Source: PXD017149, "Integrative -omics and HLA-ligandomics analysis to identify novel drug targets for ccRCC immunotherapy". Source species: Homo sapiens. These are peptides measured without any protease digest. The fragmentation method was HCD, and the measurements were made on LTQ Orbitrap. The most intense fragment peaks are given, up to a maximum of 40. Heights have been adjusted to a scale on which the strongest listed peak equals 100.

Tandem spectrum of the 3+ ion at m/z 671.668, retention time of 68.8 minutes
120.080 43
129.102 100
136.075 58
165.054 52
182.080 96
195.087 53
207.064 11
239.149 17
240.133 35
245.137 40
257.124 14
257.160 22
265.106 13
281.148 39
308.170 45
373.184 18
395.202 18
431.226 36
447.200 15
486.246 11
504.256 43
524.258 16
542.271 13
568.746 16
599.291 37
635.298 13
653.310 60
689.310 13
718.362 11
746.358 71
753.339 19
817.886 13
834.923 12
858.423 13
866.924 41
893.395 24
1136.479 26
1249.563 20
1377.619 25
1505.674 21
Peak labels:
ion	m/z
y1 +Y	182.080
y2 +V	281.148
b2 +GH	195.087
b3 +L	308.170
b4 +S	395.202
b5 +F	542.271
b6 +G	599.291
b7 +F	746.358
b8 +M(ox)	893.395
b8^2+	447.200
b10 +QD	1136.479
b10^2+	568.746
b11 +L	1249.563
b12 +Q	1377.619
b12^2+	689.310
b13 +Q	1505.674
b13^2+	753.339
b15^2+ +KV	866.924
b5-H2O	524.258
a7	718.362
internal QQ	257.124
internal QK	257.160
F immonium	120.080
Y immonium	136.075
Top hit: GHLSFGFM(ox)QDLQQKVVY
ID confidence: 99%
Modifications: oxidation on M8; Intensity explained: 61%; Bonds covered: 13 of 16; Source protein: Macrosialin (CD68, P34810); Protein positions: 221-237; Organism: Homo sapiens; Precursor neutral mass: 2011.982 Da; Order taken from the database: G1-H2, Q9-D10, K14-V15